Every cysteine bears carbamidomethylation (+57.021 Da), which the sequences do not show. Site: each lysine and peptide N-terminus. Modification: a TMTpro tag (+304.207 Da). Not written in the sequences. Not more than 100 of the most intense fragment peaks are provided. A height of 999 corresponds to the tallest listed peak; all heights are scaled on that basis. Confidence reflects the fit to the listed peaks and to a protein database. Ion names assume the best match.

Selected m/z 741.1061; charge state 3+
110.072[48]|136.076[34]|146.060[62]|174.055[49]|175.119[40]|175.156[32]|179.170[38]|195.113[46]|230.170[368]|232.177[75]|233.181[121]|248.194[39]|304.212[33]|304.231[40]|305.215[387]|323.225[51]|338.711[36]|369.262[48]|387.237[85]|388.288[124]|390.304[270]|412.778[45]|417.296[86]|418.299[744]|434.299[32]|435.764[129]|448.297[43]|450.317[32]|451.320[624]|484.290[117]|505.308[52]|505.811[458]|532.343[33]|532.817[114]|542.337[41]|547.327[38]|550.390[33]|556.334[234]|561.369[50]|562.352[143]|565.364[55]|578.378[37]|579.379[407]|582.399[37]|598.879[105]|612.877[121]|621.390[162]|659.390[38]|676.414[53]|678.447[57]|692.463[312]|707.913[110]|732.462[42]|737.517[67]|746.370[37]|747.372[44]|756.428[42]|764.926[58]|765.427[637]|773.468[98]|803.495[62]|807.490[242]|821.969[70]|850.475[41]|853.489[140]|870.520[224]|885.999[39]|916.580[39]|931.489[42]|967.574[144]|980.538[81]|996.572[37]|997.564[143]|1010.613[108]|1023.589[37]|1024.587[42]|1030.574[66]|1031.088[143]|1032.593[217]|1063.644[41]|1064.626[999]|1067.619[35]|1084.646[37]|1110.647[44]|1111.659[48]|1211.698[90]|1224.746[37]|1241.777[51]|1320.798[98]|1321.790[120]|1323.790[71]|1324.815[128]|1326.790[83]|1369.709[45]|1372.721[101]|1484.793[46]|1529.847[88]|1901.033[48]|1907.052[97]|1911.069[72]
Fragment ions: 765.427 b8++ | 451.320 y1+ | 505.811 b4++ | 579.379 y2+ | 305.215 cleaved tag | 692.463 y3+ | 807.490 y4+ | 556.334 b5++ | 997.564 y5+ | 562.352 y2-NH3+ | 612.877 b6++ | 707.913 b7++ | 1010.613 b4+ | 1211.698 y7+ | 1529.847 b8+ | 980.538 y5-NH3+ | 821.969 b9++ | 737.517 b1+ | 561.369 y2-H2O+ | 369.262 b1++ | 1111.659 b5+ | 1484.793 y10+ | 412.778 b2++ | 1110.647 y6+ | 448.297 b3++ | 756.428 b8-H2O++ | 885.999 b10++ | 547.327 b5-H2O++ | 1224.746 b6+ | 434.299 y1-NH3+
Candidate sequences:
* KSADTLW[+3.9949]DIQK	probable, 90%
Modified residues: oxidation to kynurenine on W7
Precursor mass error: +1.3 ppm
Bonds covered: 10 of 10
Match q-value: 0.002
Order taken from the database: none

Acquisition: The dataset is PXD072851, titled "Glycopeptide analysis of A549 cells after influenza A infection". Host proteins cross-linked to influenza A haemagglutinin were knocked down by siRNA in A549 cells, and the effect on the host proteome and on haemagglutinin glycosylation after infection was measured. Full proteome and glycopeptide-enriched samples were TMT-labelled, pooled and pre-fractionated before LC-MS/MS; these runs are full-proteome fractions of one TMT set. Cleavage enzyme: trypsin. Fragmentation was done with HCD.